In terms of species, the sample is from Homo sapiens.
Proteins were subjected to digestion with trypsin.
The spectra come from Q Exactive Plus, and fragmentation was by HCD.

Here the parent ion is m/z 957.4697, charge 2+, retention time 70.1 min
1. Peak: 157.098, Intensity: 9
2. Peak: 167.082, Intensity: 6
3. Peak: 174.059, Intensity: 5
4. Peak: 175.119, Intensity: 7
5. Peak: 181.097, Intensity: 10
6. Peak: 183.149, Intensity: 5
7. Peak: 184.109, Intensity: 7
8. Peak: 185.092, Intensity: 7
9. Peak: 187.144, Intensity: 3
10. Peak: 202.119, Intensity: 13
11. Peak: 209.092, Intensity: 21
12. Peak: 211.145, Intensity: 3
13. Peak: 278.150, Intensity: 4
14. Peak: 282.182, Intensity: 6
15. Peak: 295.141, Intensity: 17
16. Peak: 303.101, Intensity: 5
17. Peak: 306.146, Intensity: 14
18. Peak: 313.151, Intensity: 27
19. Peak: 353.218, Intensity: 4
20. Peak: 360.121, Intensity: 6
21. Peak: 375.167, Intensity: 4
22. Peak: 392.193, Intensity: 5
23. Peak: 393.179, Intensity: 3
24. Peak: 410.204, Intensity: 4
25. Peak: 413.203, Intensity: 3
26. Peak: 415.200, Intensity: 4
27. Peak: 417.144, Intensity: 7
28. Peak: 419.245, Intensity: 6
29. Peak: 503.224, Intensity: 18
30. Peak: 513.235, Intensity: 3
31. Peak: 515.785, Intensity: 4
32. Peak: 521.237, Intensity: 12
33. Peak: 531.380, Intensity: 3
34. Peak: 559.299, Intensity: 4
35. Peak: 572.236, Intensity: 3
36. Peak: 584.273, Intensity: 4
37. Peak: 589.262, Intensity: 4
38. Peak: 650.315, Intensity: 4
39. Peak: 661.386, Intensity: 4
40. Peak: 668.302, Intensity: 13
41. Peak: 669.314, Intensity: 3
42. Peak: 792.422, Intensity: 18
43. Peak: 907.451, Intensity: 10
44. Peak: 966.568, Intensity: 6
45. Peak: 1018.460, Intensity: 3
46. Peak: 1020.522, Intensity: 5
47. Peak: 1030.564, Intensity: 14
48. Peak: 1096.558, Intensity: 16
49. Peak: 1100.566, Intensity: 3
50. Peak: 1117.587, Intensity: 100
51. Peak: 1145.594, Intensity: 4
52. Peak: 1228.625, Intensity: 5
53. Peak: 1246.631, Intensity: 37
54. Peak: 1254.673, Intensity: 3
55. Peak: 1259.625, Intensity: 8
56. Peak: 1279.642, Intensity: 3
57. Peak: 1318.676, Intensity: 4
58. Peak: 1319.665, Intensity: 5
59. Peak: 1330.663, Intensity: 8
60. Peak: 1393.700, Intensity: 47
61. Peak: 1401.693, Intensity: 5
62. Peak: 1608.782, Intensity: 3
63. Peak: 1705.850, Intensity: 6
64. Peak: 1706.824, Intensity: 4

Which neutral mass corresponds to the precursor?
1912.925 Da. Working: subtract the proton mass 1.00728 from the m/z, then multiply by 2.

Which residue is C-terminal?
Arginine (R)

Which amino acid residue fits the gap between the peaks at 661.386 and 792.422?
Observed 131.036, residue mass 131.040, matched to methionine (M).

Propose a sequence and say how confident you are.
[Gln->pyro-Glu]-QPPSQFEPLDMK[GG]LMR
Confidence: 99%

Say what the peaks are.
157.098: PS-28 internal, 167.082: PS-18 internal, 175.119: y1, 181.097: a2, 183.149: PL-28 internal, 185.092: PS internal, 209.092: b2, 211.145: PL internal, 278.150: a3, 295.141: PSQ-18 internal, 306.146: b3, 313.151: PSQ internal, 375.167: b4-18, 393.179: b4, 410.204: PPSQ internal, 419.245: y3, 503.224: b5-18, 521.237: b5, 559.299: y8^2, 589.262: PSQFE internal, 661.386: y4, 668.302: b6, 792.422: y5, 907.451: y6, 1100.566: y8-17, 1117.587: y8, 1228.625: y9-18, 1246.631: y9, 1393.700: y10, 1608.782: b13, 1705.850: y13

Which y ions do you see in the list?
y1, y3, y4, y5, y6, y8, y9, y10 and y13.

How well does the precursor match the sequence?
The calculated m/z is 957.4660, so the error is +3.8 ppm.

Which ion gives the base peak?
The peak at m/z 1117.587 belongs to y8, i.e. the last 8 residues (PLDMKLMR), charge 1+.

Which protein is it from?
DNA replication licensing factor MCM7 (MCM7, P33993), residues 546 to 560.